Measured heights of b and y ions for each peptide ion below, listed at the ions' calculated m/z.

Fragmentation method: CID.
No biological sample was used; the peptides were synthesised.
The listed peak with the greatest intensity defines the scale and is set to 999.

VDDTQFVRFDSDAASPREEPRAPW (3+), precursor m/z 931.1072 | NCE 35
302.150 | 48 (y2+)
373.187 | 16 (y3+)
569.294 | 64 (y9++)
612.810 | 48 (y10++)
626.341 | 805 (y5+)
683.847 | 999 (y12++)
713.318 | 48 (b12++)
741.360 | 177 (y13++)
755.383 | 48 (y6+)
784.355 | 16 (b14++)
784.876 | 548 (y14++)
805.373 | 16 (b7+)
842.390 | 48 (y15++)
884.426 | 64 (y7+)
915.924 | 64 (y16++)
954.448 | 32 (b17++)
961.474 | 16 (b8+)
993.974 | 16 (y17++)
1018.969 | 129 (b18++)
1083.490 | 918 (b19++)
1108.542 | 97 (b9+)
1181.072 | 32 (y20++)
1210.067 | 16 (b21++)
1223.569 | 322 (b10+)
1224.612 | 193 (y10+)
1425.628 | 516 (b12+)
1568.745 | 16 (y14+)
1654.734 | 16 (b15+)

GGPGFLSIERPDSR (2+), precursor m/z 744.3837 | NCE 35
262.151 | 300 (y2+)
416.193 | 30 (b5+)
474.231 | 70 (y4+)
507.772 | 10 (b10++)
536.791 | 10 (y9++)
556.298 | 20 (b11++)
610.325 | 20 (y10++)
616.309 | 40 (b7+)
630.332 | 120 (y5+)
657.328 | 140 (b13++)
687.362 | 110 (y12++)
715.873 | 80 (y13++)
729.393 | 150 (b8+)
858.436 | 20 (b9+)
872.458 | 30 (y7+)
959.490 | 50 (y8+)
1014.537 | 60 (b10+)
1226.616 | 999 (b12+)
1313.648 | 10 (b13+)
1373.717 | 10 (y12+)

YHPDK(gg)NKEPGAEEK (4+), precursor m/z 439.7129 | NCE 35
147.113 | 20 (y1+)
199.595 | 10 (b3++)
238.621 | 30 (y4++)
257.108 | 20 (b4++)
276.155 | 120 (y2+)
301.130 | 559 (b2+)
315.658 | 390 (y6++)
376.181 | 270 (b8+++)
378.177 | 80 (b5++)
380.180 | 10 (y7++)
405.198 | 120 (y3+)
408.532 | 140 (b9+++)
415.214 | 240 (y10+++)
427.539 | 140 (b10+++)
451.218 | 50 (b11+++)
476.235 | 170 (y4+)
485.907 | 999 (y12+++)
494.232 | 120 (b12+++)
499.246 | 100 (b7++)
501.249 | 110 (y9++)
513.209 | 130 (b4+)
531.594 | 80 (y13+++)
533.257 | 180 (y5+)
537.246 | 40 (b13+++)
563.767 | 440 (b8++)
612.294 | 30 (b9++)
630.309 | 250 (y6+)
640.805 | 70 (b10++)
676.323 | 60 (b11++)
740.844 | 30 (b12++)
759.352 | 10 (y7+)

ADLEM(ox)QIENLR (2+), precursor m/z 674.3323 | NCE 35
288.203 | 90 (y2+)
300.155 | 40 (b3+)
386.719 | 10 (y6++)
402.246 | 10 (y3+)
429.198 | 300 (b4+)
460.237 | 70 (y7++)
524.758 | 70 (y8++)
531.289 | 30 (y4+)
576.233 | 20 (b5+)
581.300 | 370 (y9++)
638.814 | 100 (y10++)
644.373 | 40 (y5+)
772.431 | 10 (y6+)
817.376 | 10 (b7+)
919.467 | 999 (y7+)
1048.509 | 170 (y8+)
1161.593 | 30 (y9+)

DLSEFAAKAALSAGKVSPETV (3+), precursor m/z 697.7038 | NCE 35
219.134 | 10 (y2+)
445.229 | 210 (y4+)
502.756 | 10 (b10++)
532.261 | 60 (y5+)
559.298 | 20 (b11++)
602.814 | 50 (b12++)
631.330 | 20 (y6+)
638.333 | 60 (b13++)
666.843 | 10 (b14++)
679.388 | 20 (y14++)
730.891 | 20 (b15++)
734.336 | 10 (b7+)
759.425 | 10 (y7+)
780.425 | 220 (b16++)
816.446 | 120 (y8+)
823.959 | 999 (y17++)
872.467 | 10 (b18++)
887.483 | 20 (y9+)
936.989 | 220 (b19++)
974.515 | 20 (y10+)
987.513 | 130 (b20++)
988.539 | 20 (y20++)
1004.505 | 20 (b10+)
1117.589 | 30 (b11+)

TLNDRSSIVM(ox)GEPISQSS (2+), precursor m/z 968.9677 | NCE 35
408.173 | 60 (y4+)
493.767 | 50 (b9++)
521.257 | 40 (y5+)
567.285 | 10 (b10++)
600.310 | 120 (b5+)
618.309 | 529 (y6+)
660.317 | 10 (b12++)
687.342 | 40 (b6+)
708.843 | 60 (b13++)
747.352 | 70 (y7+)
765.385 | 50 (b14++)
774.374 | 80 (b7+)
804.373 | 210 (y8+)
804.880 | 180 (y15++)
808.901 | 200 (b15++)
861.902 | 90 (y16++)
872.930 | 220 (b16++)
887.458 | 380 (b8+)
916.446 | 190 (b17++)
918.444 | 90 (y17++)
951.409 | 999 (y9+)
986.527 | 250 (b9+)
1050.477 | 220 (y10+)
1133.562 | 210 (b10+)
1163.561 | 30 (y11+)
1190.583 | 70 (b11+)
1319.626 | 649 (b12+)
1337.625 | 40 (y13+)
1416.679 | 60 (b13+)
1493.726 | 10 (y14+)
1529.763 | 80 (b14+)
1722.796 | 40 (y16+)

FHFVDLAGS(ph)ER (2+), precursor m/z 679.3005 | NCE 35
285.135 | 999 (b2+)
300.113 | 10 (y5++)
304.162 | 150 (y2+)
356.655 | 20 (y6++)
380.195 | 20 (b6++)
414.168 | 30 (y7++)
432.203 | 490 (b3+)
444.224 | 30 (b8++)
463.703 | 90 (y8++)
471.160 | 90 (y3+)
528.181 | 290 (y4+)
531.271 | 380 (b4+)
537.237 | 80 (y9++)
592.245 | 30 (b10++)
599.219 | 190 (y5+)
605.766 | 120 (y10++)
646.298 | 420 (b5+)
712.303 | 230 (y6+)
759.382 | 350 (b6+)
827.329 | 300 (y7+)
830.420 | 400 (b7+)
887.441 | 70 (b8+)
926.398 | 300 (y8+)
1054.439 | 100 (b9+)
1073.466 | 589 (y9+)
1183.482 | 40 (b10+)

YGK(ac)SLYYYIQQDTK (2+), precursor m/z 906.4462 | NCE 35
363.187 | 50 (y3+)
391.198 | 220 (b3+)
459.224 | 20 (b7++)
478.230 | 40 (b4+)
491.246 | 80 (y4+)
591.314 | 160 (b5+)
619.305 | 320 (y5+)
667.835 | 10 (y10++)
732.389 | 280 (y6+)
754.377 | 190 (b6+)
796.404 | 130 (y12++)
824.914 | 20 (y13++)
833.393 | 20 (b13++)
895.452 | 549 (y7+)
917.440 | 60 (b7+)
1058.515 | 849 (y8+)
1080.504 | 120 (b8+)
1193.588 | 160 (b9+)
1221.579 | 999 (y9+)
1321.646 | 120 (b10+)
1334.663 | 230 (y10+)
1421.695 | 370 (y11+)
1449.705 | 70 (b11+)
1564.732 | 90 (b12+)
1665.780 | 30 (b13+)

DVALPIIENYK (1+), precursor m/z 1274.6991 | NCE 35
399.224 | 20 (b4+)
424.219 | 60 (y3+)
496.277 | 20 (b5+)
553.262 | 170 (y4+)
609.361 | 60 (b6+)
666.346 | 210 (y5+)
722.445 | 40 (b7+)
779.430 | 20 (y6+)
851.487 | 70 (b8+)
876.483 | 999 (y7+)
965.530 | 40 (b9+)
989.567 | 220 (y8+)
1060.604 | 180 (y9+)
1128.594 | 400 (b10+)
1159.672 | 300 (y10+)

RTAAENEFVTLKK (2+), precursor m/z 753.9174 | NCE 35
258.156 | 70 (b2+)
275.208 | 120 (y2+)
329.193 | 80 (b3+)
368.242 | 20 (y6++)
388.292 | 250 (y3+)
400.230 | 40 (b4+)
432.763 | 20 (y7++)
460.217 | 40 (b8++)
489.340 | 20 (y4+)
489.785 | 20 (y8++)
509.751 | 180 (b9++)
529.273 | 150 (b5+)
554.306 | 70 (y9++)
560.275 | 30 (b10++)
588.408 | 899 (y5+)
589.824 | 340 (y10++)
616.817 | 60 (b11++)
625.343 | 140 (y11++)
643.316 | 70 (b6+)
675.867 | 210 (y12++)
680.865 | 140 (b12++)
735.476 | 999 (y6+)
864.519 | 30 (y7+)
919.427 | 280 (b8+)
978.562 | 30 (y8+)
1018.495 | 30 (b9+)
1119.543 | 90 (b10+)
1232.627 | 100 (b11+)
1249.679 | 20 (y11+)
1360.722 | 80 (b12+)

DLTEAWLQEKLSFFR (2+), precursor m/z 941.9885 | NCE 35
322.187 | 50 (y2+)
330.166 | 30 (b3+)
459.209 | 30 (b4+)
469.256 | 140 (y3+)
527.788 | 20 (y8++)
530.246 | 110 (b5+)
556.288 | 539 (y4+)
584.330 | 70 (y9++)
664.348 | 10 (b11++)
669.372 | 519 (y5+)
677.369 | 140 (y10++)
712.888 | 230 (y11++)
716.325 | 180 (b6+)
777.409 | 120 (y12++)
781.398 | 20 (b13++)
797.467 | 639 (y6+)
827.933 | 549 (y13++)
829.409 | 280 (b7+)
854.933 | 20 (b14++)
884.475 | 609 (y14++)
926.509 | 420 (y7+)
957.468 | 50 (b8+)
1054.568 | 999 (y8+)
1086.510 | 140 (b9+)
1167.652 | 979 (y9+)
1214.605 | 30 (b10+)
1327.689 | 200 (b11+)
1353.731 | 539 (y10+)
1414.721 | 50 (b12+)
1424.769 | 200 (y11+)
1553.811 | 60 (y12+)
1561.790 | 10 (b13+)
1654.859 | 20 (y13+)
1708.858 | 20 (b14+)

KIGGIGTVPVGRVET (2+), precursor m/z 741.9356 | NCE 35
242.186 | 20 (b2+)
299.208 | 30 (b3+)
314.195 | 20 (b7++)
356.229 | 10 (b4+)
379.214 | 10 (y7++)
412.255 | 10 (b9++)
428.748 | 20 (y8++)
469.313 | 120 (b5+)
479.272 | 20 (y9++)
504.278 | 20 (y4+)
526.335 | 90 (b6+)
561.299 | 180 (y5+)
564.325 | 10 (y11++)
568.351 | 130 (b12++)
592.835 | 40 (y12++)
617.885 | 490 (b13++)
621.346 | 50 (y13++)
627.382 | 100 (b7+)
660.367 | 90 (y6+)
677.888 | 90 (y14++)
682.406 | 909 (b14++)
726.451 | 310 (b8+)
757.420 | 999 (y7+)
823.504 | 20 (b9+)
856.489 | 180 (y8+)
922.572 | 110 (b10+)
957.536 | 130 (y9+)
979.594 | 20 (b11+)
1014.558 | 559 (y10+)
1127.642 | 60 (y11+)
1135.695 | 30 (b12+)
1184.663 | 60 (y12+)
1234.763 | 30 (b13+)
1241.685 | 400 (y13+)
1354.769 | 140 (y14+)

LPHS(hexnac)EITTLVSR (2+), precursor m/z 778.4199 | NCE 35
348.203 | 20 (b3+)
575.351 | 60 (y5+)
647.848 | 10 (b10++)
673.352 | 999 (y10++)
721.878 | 30 (y11++)
789.483 | 20 (y7+)
880.441 | 40 (b6+)
918.525 | 20 (y8+)
1208.637 | 80 (y9+)
1345.696 | 30 (y10+)

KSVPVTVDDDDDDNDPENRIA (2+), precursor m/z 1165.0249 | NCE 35
473.283 | 90 (y4+)
511.324 | 20 (b5+)
612.372 | 20 (b6+)
699.378 | 999 (y6+)
711.440 | 40 (b7+)
814.405 | 30 (y7+)
826.467 | 110 (b8+)
928.448 | 170 (y8+)
941.494 | 130 (b9+)
1007.927 | 190 (y18++)
1043.475 | 160 (y9+)
1056.521 | 110 (b10+)
1057.461 | 110 (y19++)
1063.959 | 50 (b19++)
1100.977 | 40 (y20++)
1120.501 | 130 (b20++)
1171.548 | 20 (b11+)
1273.529 | 130 (y11+)
1286.575 | 110 (b12+)
1388.556 | 160 (y12+)
1401.602 | 110 (b13+)
1503.583 | 180 (y13+)
1515.645 | 10 (b14+)
1618.610 | 130 (y14+)
1630.672 | 549 (b15+)
1717.678 | 40 (y15+)
1818.726 | 80 (y16+)
1856.767 | 20 (b17+)